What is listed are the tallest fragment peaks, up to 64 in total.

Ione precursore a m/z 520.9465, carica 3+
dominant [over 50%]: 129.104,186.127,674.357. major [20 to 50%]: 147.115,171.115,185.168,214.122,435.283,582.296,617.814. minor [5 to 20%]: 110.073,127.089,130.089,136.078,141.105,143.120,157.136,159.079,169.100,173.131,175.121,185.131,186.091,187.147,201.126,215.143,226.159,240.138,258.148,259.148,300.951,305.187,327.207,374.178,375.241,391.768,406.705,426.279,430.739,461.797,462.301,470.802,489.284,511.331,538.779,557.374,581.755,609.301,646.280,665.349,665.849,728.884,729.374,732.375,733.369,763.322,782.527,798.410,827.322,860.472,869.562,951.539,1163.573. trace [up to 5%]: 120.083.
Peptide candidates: {"NVLASSEKNENSLR": "99%"}
Modifications: none; Chemical formula: C63H109N21O25; Theoretical neutral mass: 1559.7903 Da; Matched intensity: 39%; Bonds covered: 9 of 13; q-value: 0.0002; Observed mass: 1559.818 Da; Stretches of unproven order: N1-V2, S6-E7, N9-E10, S12-L13
What each peak is: 186.127 (a2), 674.357 (y12(2+)), 617.814 (y11(2+)), 214.122 (b2), 582.296 (y10(2+)), 732.375 (y6), 175.121 (y1), 860.472 (y7), 327.207 (b3), 665.849 (y12-17(2+)), 375.241 (y3), 538.779 (y9(2+)), 1163.573 (y10), 609.301 (y11-17(2+)), 489.284 (y4), 665.349 (y12-18(2+)), 430.739 (y7(2+))

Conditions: The sample: material: bacterial cells; medium: meat simulation medium; time: exponential growth phase. The peptides result from digestion with trypsin. Spectra were acquired by HCD fragmentation; the instrument was Q Exactive HF-X.